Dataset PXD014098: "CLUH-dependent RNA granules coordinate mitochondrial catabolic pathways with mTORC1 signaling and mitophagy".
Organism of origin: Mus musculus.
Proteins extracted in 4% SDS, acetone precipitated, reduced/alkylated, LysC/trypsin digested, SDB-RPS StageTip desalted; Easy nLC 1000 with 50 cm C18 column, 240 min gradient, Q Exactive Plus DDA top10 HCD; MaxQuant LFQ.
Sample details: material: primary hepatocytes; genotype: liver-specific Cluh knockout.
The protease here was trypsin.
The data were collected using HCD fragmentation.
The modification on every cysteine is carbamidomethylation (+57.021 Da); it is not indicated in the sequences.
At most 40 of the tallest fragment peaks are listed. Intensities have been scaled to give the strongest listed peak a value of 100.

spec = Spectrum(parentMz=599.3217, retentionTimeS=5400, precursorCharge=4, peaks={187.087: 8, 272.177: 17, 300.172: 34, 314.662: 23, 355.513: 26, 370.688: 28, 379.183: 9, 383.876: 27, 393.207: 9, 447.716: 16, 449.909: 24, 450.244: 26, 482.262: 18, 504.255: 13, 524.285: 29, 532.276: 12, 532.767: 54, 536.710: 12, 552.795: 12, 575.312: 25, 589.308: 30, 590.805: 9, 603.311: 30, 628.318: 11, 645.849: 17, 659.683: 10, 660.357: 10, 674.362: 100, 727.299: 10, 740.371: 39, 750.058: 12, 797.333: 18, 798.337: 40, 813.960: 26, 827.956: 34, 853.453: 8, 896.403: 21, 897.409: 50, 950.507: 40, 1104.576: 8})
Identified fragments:
m/z 674.362: b12++
m/z 532.767: b9++
m/z 950.507: y9
m/z 740.371: y7
m/z 827.956: b15++
m/z 603.311: y6
m/z 589.308: b10++
m/z 524.285: y10++
m/z 370.688: y7++
m/z 450.244: b12+++ isotope
m/z 355.513: b9+++
m/z 449.909: b12+++
m/z 314.662: b5++
m/z 482.262: b13+++
m/z 645.849: b11++
m/z 447.716: b7++
m/z 504.255: b8++
m/z 532.276: y5
m/z 750.058: b21+++
m/z 552.795: y11++
m/z 628.318: b5
m/z 659.683: b18+++
m/z 379.183: b6++
m/z 393.207: b10+++
m/z 1104.576: y11
m/z 853.453: y8
Sequences that fit: {"RRAEDEHLGILGPPIHANVGDK": "99%"}
Calculated mass: 2393.2564 Da
Precursor mass error: +0.5 ppm
Bonds covered: 15 of 21
Source protein: Ceruloplasmin (Cp, Q61147)
Location: 793-814
Protein's organism: Mus musculus
Precursor neutral mass: 2393.258 Da
Order taken from the database: R1-D5, V19-D21